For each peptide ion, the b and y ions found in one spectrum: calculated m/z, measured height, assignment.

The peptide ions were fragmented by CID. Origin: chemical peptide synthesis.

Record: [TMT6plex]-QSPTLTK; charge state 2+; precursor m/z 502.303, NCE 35
(147.113 4%) "y1"
(231.650 3%) "y4 2+"
(248.160 40%) "y2"
(280.176 1%) "y5 2+"
(323.692 2%) "y6 2+"
(358.229 9%) "b1"
(361.245 11%) "y3"
(445.261 26%) "b2"
(462.292 17%) "y4"
(542.314 4%) "b3"
(559.345 9%) "y5"
(643.361 57%) "b4"
(646.377 6%) "y6"
(756.445 100%) "b5"
(857.493 61%) "b6"

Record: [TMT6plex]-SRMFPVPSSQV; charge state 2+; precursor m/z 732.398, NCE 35
(246.145 1%) "y2"
(317.202 1%) "b1"
(333.177 4%) "y3"
(420.209 1%) "y4"
(424.736 5%) "b5 2+"
(473.303 5%) "b2"
(474.270 13%) "b6 2+"
(517.262 51%) "y5"
(522.797 10%) "b7 2+"
(566.313 13%) "b8 2+"
(574.300 3%) "y10 2+"
(604.344 7%) "b3"
(609.829 19%) "b9 2+"
(616.330 5%) "y6"
(673.858 86%) "b10 2+"
(713.383 7%) "y7"
(751.412 16%) "b4"
(848.465 3%) "b5"
(860.451 4%) "y8"
(947.533 100%) "b6"
(1131.618 6%) "b8"
(1147.593 2%) "y10"
(1218.650 7%) "b9"

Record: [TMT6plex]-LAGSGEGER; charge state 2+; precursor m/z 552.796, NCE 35
(175.119 34%) "y1"
(245.616 4%) "y4 2+"
(274.127 3%) "y5 2+"
(304.162 3%) "y2"
(317.643 4%) "y6 2+"
(343.254 42%) "b1"
(346.154 1%) "y7 2+"
(361.183 75%) "y3"
(414.291 25%) "b2"
(471.313 27%) "b3"
(490.226 3%) "y4"
(547.247 19%) "y5"
(558.345 6%) "b4"
(615.366 21%) "b5"
(634.279 10%) "y6"
(691.301 25%) "y7"
(744.409 100%) "b6"
(762.338 69%) "y8"
(801.430 19%) "b7"
(930.473 63%) "b8"

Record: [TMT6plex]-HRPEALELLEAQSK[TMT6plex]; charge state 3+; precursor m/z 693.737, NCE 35
(310.695 1%) "b3 2+"
(331.705 2%) "y4 2+"
(367.229 2%) "b1"
(375.216 9%) "b4 2+"
(376.276 35%) "y1"
(410.735 1%) "b5 2+"
(463.308 53%) "y2"
(467.277 7%) "b6 2+"
(509.311 2%) "y7 2+"
(523.330 17%) "b2"
(531.798 35%) "b7 2+"
(588.340 59%) "b8 2+"
(591.366 41%) "y3"
(620.383 2%) "b3"
(630.374 8%) "y9 2+"
(644.882 61%) "b9 2+"
(662.403 100%) "y4"
(665.893 11%) "y10 2+"
(709.404 72%) "b10 2+"
(744.922 77%) "b11 2+"
(749.426 4%) "b4"
(778.940 13%) "y12 2+"
(791.446 40%) "y5"
(808.952 69%) "b12 2+"
(852.468 24%) "b13 2+"
(904.530 13%) "y6"
(933.547 1%) "b6"
(1017.614 8%) "y7"
(1062.589 4%) "b7"
(1175.673 5%) "b8"
(1288.757 5%) "b9"
(1330.778 3%) "y10"
(1417.800 1%) "b10"
(1488.837 3%) "b11"

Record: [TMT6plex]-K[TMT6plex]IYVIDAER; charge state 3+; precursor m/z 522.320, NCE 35
(175.119 8%) "y1"
(294.218 7%) "b1 2+"
(350.760 5%) "b2 2+"
(351.693 4%) "y6 2+"
(375.199 30%) "y3"
(432.291 9%) "b3 2+"
(433.224 12%) "y7 2+"
(481.826 8%) "b4 2+"
(490.226 2%) "y4"
(538.368 7%) "b5 2+"
(587.428 1%) "b1"
(595.881 100%) "b6 2+"
(603.310 4%) "y5"
(631.400 14%) "b7 2+"
(695.921 25%) "b8 2+"
(702.378 4%) "y6"
(865.441 3%) "y7"
(978.525 1%) "y8"

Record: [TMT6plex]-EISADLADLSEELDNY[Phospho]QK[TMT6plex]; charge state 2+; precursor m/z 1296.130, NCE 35
(376.276 8%) "y1"
(472.297 14%) "b2"
(504.334 5%) "y2"
(559.329 12%) "b3"
(630.366 10%) "b4"
(717.821 5%) "y9 2+"
(745.393 79%) "b5"
(747.364 9%) "y3"
(774.363 4%) "y10 2+"
(858.477 26%) "b6"
(861.407 67%) "y4"
(867.395 1%) "y12 2+"
(923.937 3%) "y13 2+"
(929.514 33%) "b7"
(976.434 24%) "y5"
(1016.969 8%) "y15 2+"
(1044.541 100%) "b8"
(1060.485 5%) "y16 2+"
(1089.518 27%) "y6"
(1117.027 8%) "y17 2+"
(1157.625 36%) "b9"
(1218.561 29%) "y7"
(1244.657 21%) "b10"
(1347.603 5%) "y8"
(1373.700 18%) "b11"
(1434.635 34%) "y9"
(1502.742 18%) "b12"
(1547.719 62%) "y10"
(1615.826 14%) "b13"
(1662.746 26%) "y11"
(1730.853 41%) "b14"
(1733.783 12%) "y12"
(1844.896 5%) "b15"
(1846.867 34%) "y13"
(1961.894 4%) "y14"

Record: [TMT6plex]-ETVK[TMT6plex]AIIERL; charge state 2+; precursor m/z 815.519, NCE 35
(288.203 12%) "y2"
(357.729 1%) "y6 2+"
(359.213 11%) "b1"
(417.246 6%) "y3"
(460.260 8%) "b2"
(494.316 16%) "b5 2+"
(530.330 10%) "y4"
(536.358 9%) "y7 2+"
(550.858 30%) "b6 2+"
(559.329 6%) "b3"
(585.892 5%) "y8 2+"
(607.400 19%) "b7 2+"
(636.416 50%) "y9 2+"
(643.414 7%) "y5"
(671.921 30%) "b8 2+"
(714.451 15%) "y6"
(749.971 100%) "b9 2+"
(916.587 15%) "b4"
(987.624 12%) "b5"
(1071.709 12%) "y7"
(1100.708 16%) "b6"
(1170.777 8%) "y8"
(1213.792 12%) "b7"
(1271.825 16%) "y9"
(1342.835 25%) "b8"